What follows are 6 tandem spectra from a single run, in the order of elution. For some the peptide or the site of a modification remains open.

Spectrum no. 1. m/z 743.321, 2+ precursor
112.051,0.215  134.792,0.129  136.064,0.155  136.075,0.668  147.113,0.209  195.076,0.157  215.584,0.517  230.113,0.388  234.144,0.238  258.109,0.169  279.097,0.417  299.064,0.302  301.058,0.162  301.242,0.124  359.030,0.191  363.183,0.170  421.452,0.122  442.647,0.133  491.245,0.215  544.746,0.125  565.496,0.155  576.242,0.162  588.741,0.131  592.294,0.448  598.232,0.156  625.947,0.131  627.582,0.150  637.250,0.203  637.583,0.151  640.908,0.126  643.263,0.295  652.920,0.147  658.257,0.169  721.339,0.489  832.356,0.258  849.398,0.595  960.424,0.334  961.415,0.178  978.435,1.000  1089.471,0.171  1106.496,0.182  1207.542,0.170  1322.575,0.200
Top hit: YDTQEQETQESK [99%]
Peptide ends: one end was not made by the enzyme
Peak annotations:
112.051,0.215 [none]  134.792,0.129 [none]  136.064,0.155 [none]  136.075,0.668 [Y immonium]  147.113,0.209 [y1]  195.076,0.157 [none]  215.584,0.517 [none]  230.113,0.388 [internal TQ]  234.144,0.238 [y2]  258.109,0.169 [internal QE]  279.097,0.417 [b2]  299.064,0.302 [none]  301.058,0.162 [none]  301.242,0.124 [none]  359.030,0.191 [none]  363.183,0.170 [y3]  421.452,0.122 [none]  442.647,0.133 [none]  491.245,0.215 [y4]  544.746,0.125 [y9-H2O^2]  565.496,0.155 [none]  576.242,0.162 [none]  588.741,0.131 [none]  592.294,0.448 [y5]  598.232,0.156 [none]  625.947,0.131 [none]  627.582,0.150 [none]  637.250,0.203 [b5]  637.583,0.151 [none]  640.908,0.126 [none]  643.263,0.295 [none]  652.920,0.147 [none]  658.257,0.169 [none]  721.339,0.489 [y6]  832.356,0.258 [none]  849.398,0.595 [y7]  960.424,0.334 [y8-H2O]  961.415,0.178 [y8-NH3]  978.435,1.000 [y8]  1089.471,0.171 [y9-NH3]  1106.496,0.182 [y9]  1207.542,0.170 [y10]  1322.575,0.200 [y11]

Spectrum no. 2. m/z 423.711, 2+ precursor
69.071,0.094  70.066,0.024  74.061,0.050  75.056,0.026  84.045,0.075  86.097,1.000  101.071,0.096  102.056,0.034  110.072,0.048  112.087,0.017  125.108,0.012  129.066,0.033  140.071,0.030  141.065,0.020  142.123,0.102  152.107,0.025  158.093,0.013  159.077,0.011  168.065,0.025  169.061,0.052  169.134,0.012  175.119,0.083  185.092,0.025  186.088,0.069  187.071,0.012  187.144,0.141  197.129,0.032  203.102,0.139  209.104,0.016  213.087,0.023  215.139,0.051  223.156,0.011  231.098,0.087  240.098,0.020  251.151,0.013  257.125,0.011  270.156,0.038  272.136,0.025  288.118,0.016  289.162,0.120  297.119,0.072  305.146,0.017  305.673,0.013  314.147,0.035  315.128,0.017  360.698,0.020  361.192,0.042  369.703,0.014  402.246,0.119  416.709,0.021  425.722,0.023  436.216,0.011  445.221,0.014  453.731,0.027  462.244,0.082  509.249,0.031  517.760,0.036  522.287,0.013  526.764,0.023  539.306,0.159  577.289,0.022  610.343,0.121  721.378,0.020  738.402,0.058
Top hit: not identified

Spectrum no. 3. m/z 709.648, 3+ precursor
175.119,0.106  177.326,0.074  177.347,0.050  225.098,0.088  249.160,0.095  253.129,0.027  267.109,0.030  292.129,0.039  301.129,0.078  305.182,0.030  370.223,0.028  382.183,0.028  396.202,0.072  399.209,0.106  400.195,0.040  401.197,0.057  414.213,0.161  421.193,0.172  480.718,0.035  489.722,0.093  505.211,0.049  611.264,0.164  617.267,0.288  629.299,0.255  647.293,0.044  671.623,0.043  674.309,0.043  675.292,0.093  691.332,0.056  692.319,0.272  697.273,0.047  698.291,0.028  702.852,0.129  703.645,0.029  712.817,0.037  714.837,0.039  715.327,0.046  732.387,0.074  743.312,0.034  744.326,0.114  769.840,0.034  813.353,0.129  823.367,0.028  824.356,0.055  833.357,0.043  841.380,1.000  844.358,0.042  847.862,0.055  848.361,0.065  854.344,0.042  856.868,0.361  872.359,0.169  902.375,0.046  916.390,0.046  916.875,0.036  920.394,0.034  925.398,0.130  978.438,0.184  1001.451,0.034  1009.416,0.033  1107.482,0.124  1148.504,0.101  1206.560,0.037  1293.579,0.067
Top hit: LYHSSNMSVEHPDTEHSR at M+1 [99%]
Peak annotations:
175.119,0.106 [y1]  177.326,0.074 [none]  177.347,0.050 [none]  225.098,0.088 [internal HS]  249.160,0.095 [a2]  253.129,0.027 [none]  267.109,0.030 [internal EH]  292.129,0.039 [none]  301.129,0.078 [internal YH]  305.182,0.030 [none]  370.223,0.028 [none]  382.183,0.028 [y3-NH3]  396.202,0.072 [b3-H2O]  399.209,0.106 [y3]  400.195,0.040 [none]  401.197,0.057 [none]  414.213,0.161 [b3]  421.193,0.172 [y7^2]  480.718,0.035 [y8-H2O^2]  489.722,0.093 [y8^2]  505.211,0.049 [none]  611.264,0.164 [none]  617.267,0.288 [y16^3]  629.299,0.255 [y5]  647.293,0.044 [y11^2]  671.623,0.043 [y17^3]  674.309,0.043 [none]  675.292,0.093 [none]  691.332,0.056 [none]  692.319,0.272 [none]  697.273,0.047 [none]  698.291,0.028 [none]  702.852,0.129 [none]  703.645,0.029 [precursor-NH3^3]  712.817,0.037 [y12^2]  714.837,0.039 [none]  715.327,0.046 [none]  732.387,0.074 [none]  743.312,0.034 [none]  744.326,0.114 [y6]  769.840,0.034 [y13^2]  813.353,0.129 [y14^2]  823.367,0.028 [y7-H2O]  824.356,0.055 [y7-NH3]  833.357,0.043 [b7]  841.380,1.000 [y7]  844.358,0.042 [none]  847.862,0.055 [y15-H2O^2]  848.361,0.065 [y15-NH3^2]  854.344,0.042 [none]  856.868,0.361 [y15^2]  872.359,0.169 [none]  902.375,0.046 [b8-H2O]  916.390,0.046 [y16-H2O^2]  916.875,0.036 [none]  920.394,0.034 [b8]  925.398,0.130 [y16^2]  978.438,0.184 [y8]  1001.451,0.034 [b9-H2O]  1009.416,0.033 [none]  1107.482,0.124 [y9]  1148.504,0.101 [b10]  1206.560,0.037 [y10]  1293.579,0.067 [y11]

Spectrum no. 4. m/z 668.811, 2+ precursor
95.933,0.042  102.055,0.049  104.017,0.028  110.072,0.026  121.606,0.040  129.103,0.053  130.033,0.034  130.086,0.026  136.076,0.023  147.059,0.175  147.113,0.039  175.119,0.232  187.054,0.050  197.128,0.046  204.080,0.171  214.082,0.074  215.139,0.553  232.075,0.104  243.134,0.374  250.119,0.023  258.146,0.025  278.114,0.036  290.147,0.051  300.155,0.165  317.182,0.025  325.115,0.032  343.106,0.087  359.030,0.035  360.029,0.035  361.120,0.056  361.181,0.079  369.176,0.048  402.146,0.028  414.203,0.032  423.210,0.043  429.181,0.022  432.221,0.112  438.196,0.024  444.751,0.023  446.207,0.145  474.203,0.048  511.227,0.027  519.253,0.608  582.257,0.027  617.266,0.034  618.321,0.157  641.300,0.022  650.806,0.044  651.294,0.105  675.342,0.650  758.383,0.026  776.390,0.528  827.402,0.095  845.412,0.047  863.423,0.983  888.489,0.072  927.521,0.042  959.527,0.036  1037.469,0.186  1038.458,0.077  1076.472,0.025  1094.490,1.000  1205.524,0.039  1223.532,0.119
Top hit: LEGC(+71.04)STGVSAADR [90%]
Peak annotations:
95.933,0.042 [none]  102.055,0.049 [E immonium]  104.017,0.028 [none]  110.072,0.026 [none]  121.606,0.040 [none]  129.103,0.053 [none]  130.033,0.034 [none]  130.086,0.026 [none]  136.076,0.023 [none]  147.059,0.175 [none]  147.113,0.039 [none]  175.119,0.232 [y1]  187.054,0.050 [none]  197.128,0.046 [none]  204.080,0.171 [internal GC(+71.04)-CO]  214.082,0.074 [none]  215.139,0.553 [a2]  232.075,0.104 [internal GC(+71.04)]  243.134,0.374 [b2]  250.119,0.023 [none]  258.146,0.025 [internal TGV]  278.114,0.036 [none]  290.147,0.051 [y2]  300.155,0.165 [b3]  317.182,0.025 [none]  325.115,0.032 [none]  343.106,0.087 [internal EGC(+71.04)-H2O]  359.030,0.035 [none]  360.029,0.035 [none]  361.120,0.056 [internal EGC(+71.04)]  361.181,0.079 [y3]  369.176,0.048 [none]  402.146,0.028 [none]  414.203,0.032 [none]  423.210,0.043 [y9-H2O^2]  429.181,0.022 [none]  432.221,0.112 [y4]  438.196,0.024 [none]  444.751,0.023 [none]  446.207,0.145 [a4]  474.203,0.048 [b4]  511.227,0.027 [none]  519.253,0.608 [y5]  582.257,0.027 [none]  617.266,0.034 [none]  618.321,0.157 [y6]  641.300,0.022 [none]  650.806,0.044 [none]  651.294,0.105 [none]  675.342,0.650 [y7]  758.383,0.026 [y8-H2O]  776.390,0.528 [y8]  827.402,0.095 [none]  845.412,0.047 [y9-H2O]  863.423,0.983 [y9]  888.489,0.072 [none]  927.521,0.042 [none]  959.527,0.036 [none]  1037.469,0.186 [y10]  1038.458,0.077 [none]  1076.472,0.025 [y11-H2O]  1094.490,1.000 [y11]  1205.524,0.039 [y12-H2O]  1223.532,0.119 [y12]

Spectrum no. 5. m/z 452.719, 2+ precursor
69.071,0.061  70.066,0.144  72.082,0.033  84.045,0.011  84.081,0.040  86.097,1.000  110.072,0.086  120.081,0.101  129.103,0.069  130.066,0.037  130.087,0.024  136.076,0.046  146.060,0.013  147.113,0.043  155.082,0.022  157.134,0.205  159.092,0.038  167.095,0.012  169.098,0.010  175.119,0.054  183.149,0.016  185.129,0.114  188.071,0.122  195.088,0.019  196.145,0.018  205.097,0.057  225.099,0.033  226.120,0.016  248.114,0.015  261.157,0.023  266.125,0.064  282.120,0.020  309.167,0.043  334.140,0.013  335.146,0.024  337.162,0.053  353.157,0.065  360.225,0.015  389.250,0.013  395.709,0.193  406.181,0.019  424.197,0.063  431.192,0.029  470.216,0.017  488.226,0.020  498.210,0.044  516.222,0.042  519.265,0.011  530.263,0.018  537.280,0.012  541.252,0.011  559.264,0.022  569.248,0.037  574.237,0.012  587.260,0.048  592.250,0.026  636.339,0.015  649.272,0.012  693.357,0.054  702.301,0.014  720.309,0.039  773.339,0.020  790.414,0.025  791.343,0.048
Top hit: IAAGHSYW [95%]
Peptide ends: one end was not made by the enzyme
Peak annotations:
69.071,0.061 [none]  70.066,0.144 [none]  72.082,0.033 [none]  84.045,0.011 [none]  84.081,0.040 [none]  86.097,1.000 [L/I immonium]  110.072,0.086 [H immonium]  120.081,0.101 [none]  129.103,0.069 [none]  130.066,0.037 [none]  130.087,0.024 [none]  136.076,0.046 [Y immonium]  146.060,0.013 [none]  147.113,0.043 [none]  155.082,0.022 [none]  157.134,0.205 [a2]  159.092,0.038 [W immonium]  167.095,0.012 [none]  169.098,0.010 [none]  175.119,0.054 [none]  183.149,0.016 [none]  185.129,0.114 [b2]  188.071,0.122 [none]  195.088,0.019 [internal GH]  196.145,0.018 [none]  205.097,0.057 [y1]  225.099,0.033 [internal HS]  226.120,0.016 [none]  248.114,0.015 [none]  261.157,0.023 [none]  266.125,0.064 [internal AGH]  282.120,0.020 [internal GHS]  309.167,0.043 [none]  334.140,0.013 [none]  335.146,0.024 [none]  337.162,0.053 [internal AAGH]  353.157,0.065 [internal AGHS]  360.225,0.015 [none]  389.250,0.013 [none]  395.709,0.193 [none]  406.181,0.019 [none]  424.197,0.063 [none]  431.192,0.029 [none]  470.216,0.017 [none]  488.226,0.020 [none]  498.210,0.044 [none]  516.222,0.042 [none]  519.265,0.011 [b6-H2O]  530.263,0.018 [none]  537.280,0.012 [b6]  541.252,0.011 [none]  559.264,0.022 [none]  569.248,0.037 [none]  574.237,0.012 [y4-H2O]  587.260,0.048 [none]  592.250,0.026 [y4]  636.339,0.015 [none]  649.272,0.012 [y5]  693.357,0.054 [none]  702.301,0.014 [y6-H2O]  720.309,0.039 [y6]  773.339,0.020 [y7-H2O]  790.414,0.025 [none]  791.343,0.048 [y7]

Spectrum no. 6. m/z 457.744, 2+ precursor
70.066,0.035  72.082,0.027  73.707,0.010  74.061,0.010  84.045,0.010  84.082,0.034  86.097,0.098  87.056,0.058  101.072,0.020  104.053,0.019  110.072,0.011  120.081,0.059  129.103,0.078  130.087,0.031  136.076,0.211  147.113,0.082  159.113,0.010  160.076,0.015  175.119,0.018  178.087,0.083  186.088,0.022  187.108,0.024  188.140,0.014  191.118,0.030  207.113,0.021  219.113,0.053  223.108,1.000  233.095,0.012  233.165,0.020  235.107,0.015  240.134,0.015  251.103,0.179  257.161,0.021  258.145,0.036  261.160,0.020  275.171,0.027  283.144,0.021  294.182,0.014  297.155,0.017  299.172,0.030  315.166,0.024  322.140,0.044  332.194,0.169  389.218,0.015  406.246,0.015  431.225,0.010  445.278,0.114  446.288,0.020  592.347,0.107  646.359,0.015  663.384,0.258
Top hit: SYAFLGQK at M+1 [99%]
Peak annotations:
70.066,0.035 [none]  72.082,0.027 [none]  73.707,0.010 [none]  74.061,0.010 [none]  84.045,0.010 [Q-NH3 immonium]  84.082,0.034 [K-NH3 immonium]  86.097,0.098 [L/I immonium]  87.056,0.058 [none]  101.072,0.020 [Q immonium]  104.053,0.019 [none]  110.072,0.011 [none]  120.081,0.059 [F immonium]  129.103,0.078 [y1-H2O]  130.087,0.031 [y1-NH3]  136.076,0.211 [Y immonium]  147.113,0.082 [y1]  159.113,0.010 [none]  160.076,0.015 [none]  175.119,0.018 [none]  178.087,0.083 [none]  186.088,0.022 [internal GQ]  187.108,0.024 [none]  188.140,0.014 [none]  191.118,0.030 [internal AF-CO]  207.113,0.021 [internal YA-CO]  219.113,0.053 [internal AF]  223.108,1.000 [a2]  233.095,0.012 [b2-H2O]  233.165,0.020 [internal FL-CO]  235.107,0.015 [internal YA]  240.134,0.015 [none]  251.103,0.179 [b2]  257.161,0.021 [y2-H2O]  258.145,0.036 [y2-NH3]  261.160,0.020 [internal FL]  275.171,0.027 [y2]  283.144,0.021 [none]  294.182,0.014 [none]  297.155,0.017 [none]  299.172,0.030 [internal LGQ]  315.166,0.024 [y3-NH3]  322.140,0.044 [b3]  332.194,0.169 [y3]  389.218,0.015 [internal AFLG]  406.246,0.015 [none]  431.225,0.010 [none]  445.278,0.114 [y4]  446.288,0.020 [none]  592.347,0.107 [y5]  646.359,0.015 [y6-NH3]  663.384,0.258 [y6]

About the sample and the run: Sample from Segatella baroniae B14. Protein extraction, SDS-PAGE, in-gel tryptic digest, STAGE tips; nano-LC (C18, 110 min gradient) on Q Exactive HF-X, label-free quantification with MaxQuant. For digestion, trypsin was used. Fragmentation used: HCD.